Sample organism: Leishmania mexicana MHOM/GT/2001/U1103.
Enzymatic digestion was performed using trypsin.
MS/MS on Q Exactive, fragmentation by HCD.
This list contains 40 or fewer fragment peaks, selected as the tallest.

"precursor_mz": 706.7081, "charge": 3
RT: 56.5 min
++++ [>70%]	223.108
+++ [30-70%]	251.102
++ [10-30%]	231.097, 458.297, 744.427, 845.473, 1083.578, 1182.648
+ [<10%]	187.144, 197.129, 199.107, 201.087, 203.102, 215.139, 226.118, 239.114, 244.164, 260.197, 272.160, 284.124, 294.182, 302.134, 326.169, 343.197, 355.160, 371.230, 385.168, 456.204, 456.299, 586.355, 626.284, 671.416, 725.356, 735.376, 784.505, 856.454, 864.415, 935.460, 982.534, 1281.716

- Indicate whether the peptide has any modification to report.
  Negative.

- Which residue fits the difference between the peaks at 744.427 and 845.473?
  The peaks are 101.046 apart, matching threonine (T) with residue mass 101.048.

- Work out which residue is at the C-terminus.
  Lysine, symbol K.

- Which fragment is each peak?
  * 223.108 = a2
* 251.102 = b2
* 458.297 = y4
* 1083.578 = y11
* 1182.648 = y12
* 845.473 = y9
* 744.427 = y8
* 231.097 = internal TE
* 982.534 = y10
* 226.118 = internal GAP
* 260.197 = y2
* 239.114 = internal TH
* 197.129 = internal LT-18
* 302.134 = internal TEA
* 215.139 = internal LT
* 203.102 = internal TE-28
* 586.355 = y6
* 284.124 = internal TEA-18
* 343.197 = internal ATAV
* 187.144 = internal LT-28
* 272.160 = internal TAV
* 1281.716 = y13
* 371.230 = internal TAVV
* 201.087 = internal EA
* 199.107 = internal PT

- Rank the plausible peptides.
  1) SYLTEATAVVTHTGTGAPTLK - 99%

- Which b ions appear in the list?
  b2.

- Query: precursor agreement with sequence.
  By calculation the m/z is 706.7074, which means an error of +1.0 ppm.

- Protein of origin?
  Uncharacterized protein (LMXM_07_0220, E9AL32), residues 163 to 183.